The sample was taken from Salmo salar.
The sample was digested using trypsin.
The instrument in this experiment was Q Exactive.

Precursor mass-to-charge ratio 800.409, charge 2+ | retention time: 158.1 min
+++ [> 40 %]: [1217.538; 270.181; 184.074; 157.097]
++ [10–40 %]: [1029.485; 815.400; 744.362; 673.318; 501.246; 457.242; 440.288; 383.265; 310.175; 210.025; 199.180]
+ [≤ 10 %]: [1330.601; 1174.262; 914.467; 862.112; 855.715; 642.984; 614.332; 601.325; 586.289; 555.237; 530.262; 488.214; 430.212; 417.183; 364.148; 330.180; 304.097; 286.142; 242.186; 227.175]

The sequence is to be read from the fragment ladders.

The precursor at m/z 800.409, charge 2+, has a neutral mass of 1598.803 Da.

y ions: C-terminus first, starting mass water plus a proton (19.018):
y2 310.175: +291.157 = possibly K + Y
y3 457.242: +147.067 = F
y4 586.289: +129.047 = E
y5 673.318: +87.029 = S
y6 744.362: +71.044 = A
y7 815.400: +71.038 = A
y8 914.467: +99.067 = V
y9 1029.485: +115.018 = D
y11 1217.538: +188.053 = possibly G + M
Going from the last y ion to the whole peptide (MH+): 382.27 = an unassigned stretch

b series (read from the N-terminus; start 1.007, a proton):
b(n) 157.097: +156.090 = possibly R, or G + V
b(n) 270.181: +113.084 = L/I
b(n) 383.265: +113.084 = L/I
b(n) 440.288: +57.023 = G

Across the two ladders, b 440.288 to the complement of y 1029.485: 131.05 = M

That gives <gap 156.090>LLGMDVAASEF<gap 291.157>; these steps do not settle the rest. I and L are not distinguished.

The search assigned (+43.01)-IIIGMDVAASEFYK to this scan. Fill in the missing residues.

(+43.01)-I accounts for the 156.090 gap (calc. 156.090).
YK accounts for the 291.157 gap (calc. 291.158).
Total: 1598.801 Da calculated, 1598.803 Da from the precursor.

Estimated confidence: fairly confident, 90%
Peak identities: 157.10: b1, 199.18: internal-II-CO, 227.18: internal-II, 242.19: a2, 270.18: b2, 286.14: internal-DVA, 304.10: internal-GMD, 310.18: y2, 364.15: internal-SEF, 383.27: b3, 417.18: internal-IGMD, 440.29: b4, 457.24: y3, 586.29: y4, 673.32: y5, 744.36: y6, 815.40: y7, 914.47: y8, 1029.49: y9, 1217.54: y11